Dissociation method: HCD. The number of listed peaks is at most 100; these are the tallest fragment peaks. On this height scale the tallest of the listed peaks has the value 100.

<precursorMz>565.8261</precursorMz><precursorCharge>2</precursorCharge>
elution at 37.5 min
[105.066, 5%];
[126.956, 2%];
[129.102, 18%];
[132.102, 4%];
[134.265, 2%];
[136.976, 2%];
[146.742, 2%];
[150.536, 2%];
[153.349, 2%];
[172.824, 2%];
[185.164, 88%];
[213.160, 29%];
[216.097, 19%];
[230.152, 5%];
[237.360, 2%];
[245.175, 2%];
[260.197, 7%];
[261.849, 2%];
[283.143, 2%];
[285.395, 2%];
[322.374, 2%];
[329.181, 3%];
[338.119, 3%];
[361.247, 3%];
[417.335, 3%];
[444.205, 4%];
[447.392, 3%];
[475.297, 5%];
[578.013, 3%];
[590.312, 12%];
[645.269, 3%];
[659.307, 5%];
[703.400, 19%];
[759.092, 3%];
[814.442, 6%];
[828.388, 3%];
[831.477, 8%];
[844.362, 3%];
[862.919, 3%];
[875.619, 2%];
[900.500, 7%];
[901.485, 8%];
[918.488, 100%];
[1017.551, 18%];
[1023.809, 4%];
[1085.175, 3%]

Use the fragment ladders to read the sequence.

The neutral mass of the precursor (m/z 565.8261, 2+) is 1129.638 Da.

The y series is read from the C-terminus and starts from water plus a proton (19.018):
y1 132.102: +113.084 = L/I
y2 260.197: +128.095 = K
y3 361.247: +101.050 = T
y5 590.312: +229.065 = tentatively D + N, order unknown
y6 703.400: +113.088 = L/I
y8 918.488: +215.088 = tentatively N + T, or Q + S, order unknown
y9 1017.551: +99.063 = V
Delta (MH+ - last y): 113.09 = L/I

Result: LV(215.088 Da)L(229.065 Da)TKL, incomplete where a mass is shown. Read L as L or I.

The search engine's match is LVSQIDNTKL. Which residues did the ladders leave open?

215.088: SQ, 215.091 by calculation
229.065: DN, 229.070 by calculation
Total: 1129.634 Da calculated, 1129.638 Da from the precursor.

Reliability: 99%
Peak labels: y1 132.102, a2 185.164, b2 213.160, int(SQ) 216.097, int(TK) 230.152, y2 260.197, int(SQI) 329.181, y3 361.247, int(SQID) 444.205, y5 590.312, y6 703.400, y7-NH3 814.442, y8 918.488, y9 1017.551